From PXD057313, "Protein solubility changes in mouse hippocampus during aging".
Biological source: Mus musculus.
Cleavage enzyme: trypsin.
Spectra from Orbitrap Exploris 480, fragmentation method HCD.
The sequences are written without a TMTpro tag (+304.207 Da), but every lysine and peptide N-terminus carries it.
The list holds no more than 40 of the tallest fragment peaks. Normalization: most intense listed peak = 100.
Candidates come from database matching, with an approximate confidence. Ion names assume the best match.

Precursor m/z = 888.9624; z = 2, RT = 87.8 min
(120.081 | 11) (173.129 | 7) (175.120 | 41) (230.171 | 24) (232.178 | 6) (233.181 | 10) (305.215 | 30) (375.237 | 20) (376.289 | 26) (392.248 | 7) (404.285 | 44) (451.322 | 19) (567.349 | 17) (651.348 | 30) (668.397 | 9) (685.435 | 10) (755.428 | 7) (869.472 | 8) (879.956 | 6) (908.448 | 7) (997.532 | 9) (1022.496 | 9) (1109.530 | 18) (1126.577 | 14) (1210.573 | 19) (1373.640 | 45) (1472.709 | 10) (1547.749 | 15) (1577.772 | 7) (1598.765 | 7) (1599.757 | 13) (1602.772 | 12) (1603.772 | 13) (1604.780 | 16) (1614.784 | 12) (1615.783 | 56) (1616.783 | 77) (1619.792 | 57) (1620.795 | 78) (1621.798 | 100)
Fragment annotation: 175.120 [y1 +R], 375.237 [y3 +TV], 651.348 [y5 +FE], 908.448 [y7 +QE], 1022.496 [y8 +N], 1109.530 [y9 +S], 1210.573 [y10 +T], 1373.640 [y11 +Y], 404.285 [b1 +V], 567.349 [b2 +Y], 668.397 [b3 +T], 755.428 [b4 +S], 869.472 [b5 +N], 997.532 [b6 +Q], 1126.577 [b7 +E], 376.289 [a1], 879.956 [precursor-H2O++], 120.081 [immonium F], 305.215 [intact tag]
Shortlist:
1. VYTSNQEFETVR - very high
Mods: only the fixed ones
Formula: C72[13C]7H122N18[15N]2O26
Calculated monoisotopic mass: 1775.9015 Da
Matched intensity: 40%
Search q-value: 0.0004
Protein: Ubiquitin carboxyl-terminal hydrolase 47 (Usp47, Q8BY87)
Location: 1086-1097
Taxon: Mus musculus
Measured neutral mass: 1775.910 Da